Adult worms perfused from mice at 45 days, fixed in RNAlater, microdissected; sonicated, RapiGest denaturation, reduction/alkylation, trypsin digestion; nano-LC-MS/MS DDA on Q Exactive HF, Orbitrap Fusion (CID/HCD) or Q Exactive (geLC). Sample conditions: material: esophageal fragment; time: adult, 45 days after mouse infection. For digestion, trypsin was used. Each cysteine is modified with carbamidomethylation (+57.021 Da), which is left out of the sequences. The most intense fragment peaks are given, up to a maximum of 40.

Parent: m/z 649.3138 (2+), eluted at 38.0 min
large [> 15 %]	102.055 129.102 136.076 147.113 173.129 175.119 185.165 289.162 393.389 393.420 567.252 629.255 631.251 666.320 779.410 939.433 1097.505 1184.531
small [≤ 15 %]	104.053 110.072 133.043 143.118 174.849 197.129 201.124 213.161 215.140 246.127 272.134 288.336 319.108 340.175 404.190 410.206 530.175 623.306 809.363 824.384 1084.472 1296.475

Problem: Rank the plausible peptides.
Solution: ISGTCLVYDNR
Assignment confidence: very strong, 99%

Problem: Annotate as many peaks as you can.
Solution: C(cam) immonium (133.043), Y immonium (136.076), a2 (173.129), y1 (175.119), int(LV-CO) (185.165), b2 (201.124), int(LV) (213.161), y2-NH3 (272.134), y2 (289.162), int(GTC) (319.108), y3 (404.190), y4 (567.252), y5 (666.320), y6 (779.410), y7 (939.433), y9 (1097.505), y10 (1184.531)

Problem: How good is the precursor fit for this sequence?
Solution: The calculated m/z equals 649.3139; accordingly, the error equals -0.1 ppm.

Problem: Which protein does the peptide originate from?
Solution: Histone deacetylase,putative (A0A3Q0KMY1), residues 469 to 479.